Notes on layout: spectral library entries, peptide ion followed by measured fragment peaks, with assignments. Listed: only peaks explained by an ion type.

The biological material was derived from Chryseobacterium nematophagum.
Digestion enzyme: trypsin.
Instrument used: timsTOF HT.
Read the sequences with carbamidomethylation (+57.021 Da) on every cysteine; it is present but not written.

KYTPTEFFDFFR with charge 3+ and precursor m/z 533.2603
292.167 2 b2
305.158 3 y2-NH3
322.186 4 y2
328.150 6 int(PTE)
366.182 1 y5 2+
375.204 1 b3-H2O
393.214 10 b3
429.201 4 int(TPTE)
469.256 34 y3
475.219 7 int(PTEF)
490.262 1 b4
557.240 2 int(FFDF)
563.317 2 a5
567.252 3 y4-NH3
573.305 12 b5-H2O
574.291 2 b5-NH3
584.284 96 y4
591.315 14 b5
594.276 3 y9-H2O 2+
692.363 5 a6
702.342 15 b6-H2O
713.340 5 y5-H2O
720.357 59 b6
731.351 100 y5
839.433 2 a7
849.408 6 b7-H2O
860.410 1 y6-H2O
861.390 1 y6-NH3
867.425 29 b7
878.423 34 y6
989.448 4 y7-H2O
1007.464 9 y7
1108.512 2 y8
1129.523 3 b9
1205.562 7 y9
Estimated confidence: 0.99